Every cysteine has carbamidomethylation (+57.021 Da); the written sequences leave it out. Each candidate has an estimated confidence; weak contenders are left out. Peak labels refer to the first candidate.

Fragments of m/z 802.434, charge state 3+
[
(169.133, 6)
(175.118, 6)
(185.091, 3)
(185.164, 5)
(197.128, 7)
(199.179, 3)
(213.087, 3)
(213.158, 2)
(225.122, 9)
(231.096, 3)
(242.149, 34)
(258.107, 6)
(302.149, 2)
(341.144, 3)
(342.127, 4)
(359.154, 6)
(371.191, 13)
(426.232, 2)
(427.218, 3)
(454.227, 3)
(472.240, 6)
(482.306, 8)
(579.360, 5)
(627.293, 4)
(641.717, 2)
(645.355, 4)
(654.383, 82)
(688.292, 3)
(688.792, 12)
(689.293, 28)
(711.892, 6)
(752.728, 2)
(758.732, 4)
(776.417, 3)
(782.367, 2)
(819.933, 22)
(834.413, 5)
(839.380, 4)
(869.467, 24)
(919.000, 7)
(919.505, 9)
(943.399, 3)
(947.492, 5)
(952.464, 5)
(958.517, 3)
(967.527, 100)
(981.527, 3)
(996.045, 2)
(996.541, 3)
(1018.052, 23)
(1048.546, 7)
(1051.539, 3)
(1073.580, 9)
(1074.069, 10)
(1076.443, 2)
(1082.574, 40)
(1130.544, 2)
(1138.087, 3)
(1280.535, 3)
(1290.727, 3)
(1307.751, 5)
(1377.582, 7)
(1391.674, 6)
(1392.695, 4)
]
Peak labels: y1 = 175.118; y4 = 482.306; y11 = 1307.751; y11^2 = 654.383; y12^2 = 711.892; y13^2 = 776.417; y14^2 = 819.933; y15^2 = 869.467; y16^2 = 919.000; y17^2 = 967.527; y18^2 = 1018.052; y19^2 = 1082.574; b2 = 242.149; b3 = 371.191; b4 = 472.240; y8-17 = 981.527; y11-17 = 1290.727; y17-18^2 = 958.517; y19-17^2 = 1074.069; y20-17^2 = 1138.087; b2-17 = 225.122; b4-18 = 454.227; internal PV-28 = 169.133; internal DP-28 = 185.091; internal VI-28 = 185.164; internal PV = 197.128; internal DP = 213.087; internal VI = 213.158; internal ET = 231.096; internal QE = 258.107; internal QET-18 = 341.144; internal EDP = 342.127; internal QET = 359.154; internal ETPV = 427.218; internal PVVSED = 627.293; y16^2+i = 919.505
Likeliest peptide: IQETPVVSEDPVISLCRPPLR
Confidence: 99%
Formula: C105H177N29O33S
Theoretical neutral mass: 2404.2784 Da
Share of listed intensity explained: 77%
Bonds covered: 11 of 20
Source protein: Torsin-1A-interacting protein 1 (TOR1AIP1, A0A8I3MKN8)
Residues: 182-202
Neutral mass: 2404.280 Da

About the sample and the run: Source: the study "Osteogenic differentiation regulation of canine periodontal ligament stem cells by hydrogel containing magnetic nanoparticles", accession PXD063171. The analysed material came from Canis lupus lupus. Experimental condition: material: periodontal ligament stem cells. Proteolytic enzyme: trypsin. Run on Q Exactive.